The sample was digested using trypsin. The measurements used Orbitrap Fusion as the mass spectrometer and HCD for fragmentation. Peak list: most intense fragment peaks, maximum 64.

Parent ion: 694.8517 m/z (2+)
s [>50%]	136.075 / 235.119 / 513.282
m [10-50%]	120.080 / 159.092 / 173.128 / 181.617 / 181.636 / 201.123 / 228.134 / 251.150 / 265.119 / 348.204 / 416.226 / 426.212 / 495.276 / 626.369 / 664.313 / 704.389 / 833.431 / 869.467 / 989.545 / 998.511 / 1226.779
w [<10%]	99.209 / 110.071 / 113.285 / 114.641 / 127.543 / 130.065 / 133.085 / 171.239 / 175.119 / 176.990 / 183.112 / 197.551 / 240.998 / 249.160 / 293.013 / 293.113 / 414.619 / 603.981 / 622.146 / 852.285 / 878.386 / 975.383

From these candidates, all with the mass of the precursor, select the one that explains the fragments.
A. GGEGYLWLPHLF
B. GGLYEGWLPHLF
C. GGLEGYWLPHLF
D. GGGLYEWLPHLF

Choose B, GGLYEGWLPHLF. For the b and y ions, the match counts are 3 for A, 6 for B, 4 for C and 3 for D.

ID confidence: 99%
Annotation:
- 110.07: Imm-H
- 120.08: Imm-F
- 136.08: Imm-Y
- 159.09: Imm-W
- 228.13: b3
- 235.12: int PH
- 251.15: int HL
- 265.12: int YE-CO
- 293.11: int YE
- 348.20: int LPH
- 416.23: y3
- 513.28: y4
- 626.37: y5
- 869.47: y7
- 998.51: y8